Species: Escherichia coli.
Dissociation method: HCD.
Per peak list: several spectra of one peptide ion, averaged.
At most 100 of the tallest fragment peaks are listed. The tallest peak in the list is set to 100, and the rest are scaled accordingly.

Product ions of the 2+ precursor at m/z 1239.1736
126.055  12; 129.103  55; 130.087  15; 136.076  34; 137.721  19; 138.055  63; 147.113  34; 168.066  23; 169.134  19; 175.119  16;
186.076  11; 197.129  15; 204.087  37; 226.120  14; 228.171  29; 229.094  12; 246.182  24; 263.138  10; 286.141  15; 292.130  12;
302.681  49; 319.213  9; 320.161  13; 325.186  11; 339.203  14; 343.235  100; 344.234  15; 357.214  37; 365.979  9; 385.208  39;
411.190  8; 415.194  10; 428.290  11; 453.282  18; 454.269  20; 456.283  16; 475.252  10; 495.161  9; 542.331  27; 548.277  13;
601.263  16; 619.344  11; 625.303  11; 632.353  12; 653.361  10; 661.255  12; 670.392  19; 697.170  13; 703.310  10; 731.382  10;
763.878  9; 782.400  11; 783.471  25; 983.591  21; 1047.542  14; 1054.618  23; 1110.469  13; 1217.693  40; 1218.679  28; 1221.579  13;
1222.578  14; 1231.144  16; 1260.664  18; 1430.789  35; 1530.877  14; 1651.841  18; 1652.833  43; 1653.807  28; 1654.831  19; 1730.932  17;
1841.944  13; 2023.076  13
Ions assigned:
343.235	y3
129.103	y1-H2O
1217.693	y11
357.214	b3
1430.789	y13
136.076	immonium Y
147.113	y1
228.171	b2
1218.679	y11 isotope
542.331	y5
783.471	y7
246.182	y2
1054.618	y10
983.591	y9
454.269	y4-NH3
670.392	y6
169.134	internal PV-CO
453.282	y4-H2O
1260.664	b11
1730.932	y16
456.283	b4
197.129	internal PV
130.087	y1-NH3
344.234	y3 isotope
1047.542	b9
226.120	internal QP
339.203	b3-H2O
292.130	internal YQ
782.400	b14-H2O^2
428.290	a4
619.344	b5
325.186	internal QPV
263.138	internal VY
653.361	y6-NH3
415.194	internal SNVN
Peptide: VKEVYQSNVNVYASLLQAQPVK (firm, 99%)
Elemental formula: C112H181N29O34; Explained intensity: 55%; Order taken from the database: V1-K2, S7-V9, N10-V11, S14-L15, A18-Q19